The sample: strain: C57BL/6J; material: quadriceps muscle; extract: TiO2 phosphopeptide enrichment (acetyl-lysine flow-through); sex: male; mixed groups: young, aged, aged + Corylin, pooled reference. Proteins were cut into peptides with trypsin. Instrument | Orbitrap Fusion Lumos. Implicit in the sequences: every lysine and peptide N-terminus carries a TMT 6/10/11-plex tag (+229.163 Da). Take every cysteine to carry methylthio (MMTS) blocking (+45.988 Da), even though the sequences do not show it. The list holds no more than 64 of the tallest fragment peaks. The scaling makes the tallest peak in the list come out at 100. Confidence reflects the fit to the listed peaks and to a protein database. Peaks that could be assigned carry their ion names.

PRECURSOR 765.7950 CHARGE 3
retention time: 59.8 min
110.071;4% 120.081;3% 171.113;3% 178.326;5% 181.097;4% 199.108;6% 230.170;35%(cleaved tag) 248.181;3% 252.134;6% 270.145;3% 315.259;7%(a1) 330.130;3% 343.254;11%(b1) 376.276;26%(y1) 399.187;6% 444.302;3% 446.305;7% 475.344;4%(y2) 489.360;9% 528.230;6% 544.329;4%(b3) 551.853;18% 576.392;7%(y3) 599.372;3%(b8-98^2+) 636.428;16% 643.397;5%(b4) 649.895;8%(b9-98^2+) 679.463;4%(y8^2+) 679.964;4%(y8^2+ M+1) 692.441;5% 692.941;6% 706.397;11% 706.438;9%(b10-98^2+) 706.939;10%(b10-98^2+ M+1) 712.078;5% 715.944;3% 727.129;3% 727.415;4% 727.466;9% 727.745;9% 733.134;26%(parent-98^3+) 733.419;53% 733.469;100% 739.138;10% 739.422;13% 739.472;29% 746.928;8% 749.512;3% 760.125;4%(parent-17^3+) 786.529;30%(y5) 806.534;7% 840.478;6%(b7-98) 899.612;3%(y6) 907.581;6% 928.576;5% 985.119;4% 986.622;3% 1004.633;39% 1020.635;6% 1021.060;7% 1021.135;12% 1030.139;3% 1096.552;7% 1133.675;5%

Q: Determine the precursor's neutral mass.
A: Computed: 2294.363 Da. Method: (m/z − 1.00728) × 3.

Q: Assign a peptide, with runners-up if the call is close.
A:
#1 LSNVGGT[+79.9663]KTIPITVK 98%